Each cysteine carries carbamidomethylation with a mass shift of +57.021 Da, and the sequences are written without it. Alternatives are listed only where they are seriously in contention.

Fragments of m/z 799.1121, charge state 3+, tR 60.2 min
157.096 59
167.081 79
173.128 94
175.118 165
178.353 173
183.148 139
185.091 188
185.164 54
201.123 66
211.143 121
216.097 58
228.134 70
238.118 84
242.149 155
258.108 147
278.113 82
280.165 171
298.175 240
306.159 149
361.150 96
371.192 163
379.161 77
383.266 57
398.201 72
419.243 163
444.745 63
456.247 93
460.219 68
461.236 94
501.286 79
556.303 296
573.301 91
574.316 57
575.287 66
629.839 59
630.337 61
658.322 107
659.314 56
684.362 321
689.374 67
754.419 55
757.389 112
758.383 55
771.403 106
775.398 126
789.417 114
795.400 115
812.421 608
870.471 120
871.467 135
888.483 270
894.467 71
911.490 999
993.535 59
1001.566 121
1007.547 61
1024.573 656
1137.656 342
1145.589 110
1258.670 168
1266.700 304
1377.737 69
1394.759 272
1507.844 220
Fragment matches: y_1 +R = 175.118, y_2 +M = 306.159, y_3 +L = 419.243, y_4 +H = 556.303, y_5 +Q = 684.362, y_6 +Q = 812.421, y_7 +V = 911.490, y_7++ = 456.247, y_8 +I = 1024.573, y_9 +L = 1137.656, y_10 +E = 1266.700, y_11 +Q = 1394.759, y_12 +L = 1507.844, y_12++ = 754.419, b_2 +IP = 211.143, b_3 +S = 298.175, b_7 = 789.417, b_8 +V = 888.483, b_9 +L = 1001.566, b_11 +QE = 1258.670, y_6-NH3 = 795.400, y_6-NH3++ = 398.201, y_7-NH3 = 894.467, y_8-NH3 = 1007.547, y_11-NH3 = 1377.737, y_11-NH3++ = 689.374, b_3-H2O = 280.165, b_7-H2O = 771.403, b_8-H2O = 870.471, a_2 = 183.148, internal PS-CO = 157.096, internal PS-H2O = 167.081, internal SI-CO = 173.128, internal PS = 185.091, internal SI = 201.123, internal NT = 216.097, internal VQ = 228.134, internal LQ = 242.149, internal QE = 258.108, internal YN = 278.113, internal YNT-H2O = 361.150, internal LQE = 371.192, internal YNT = 379.161, internal PSIY = 461.236
Sequences that fit:
1. IPSIYNTVLQELIVQQHLMR: 95%
Mods: none | Elemental formula: C108H179N29O30S | Calculated monoisotopic mass: 2394.3093 Da | Matched intensity: 83% | Cleavages seen: 15 of 19 | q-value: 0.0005 | Protein match: Protein THYLAKOID FORMATION 1, chloroplastic (THF1, Q9SKT0) | Neutral mass: 2394.314 Da | Specificity: one end was not made by the enzyme | Order taken from the database: I1-P2, I4-T7

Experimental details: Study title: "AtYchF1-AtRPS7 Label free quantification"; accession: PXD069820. Sampled organism(s): Arabidopsis thaliana. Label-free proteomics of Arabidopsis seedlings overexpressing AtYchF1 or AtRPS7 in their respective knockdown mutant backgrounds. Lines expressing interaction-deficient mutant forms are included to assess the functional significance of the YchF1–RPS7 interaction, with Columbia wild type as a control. Sample conditions: material: whole seedlings; time: 11 days old. Digested with trypsin. Instrument used: Orbitrap Fusion Lumos. Fragmentation used: HCD.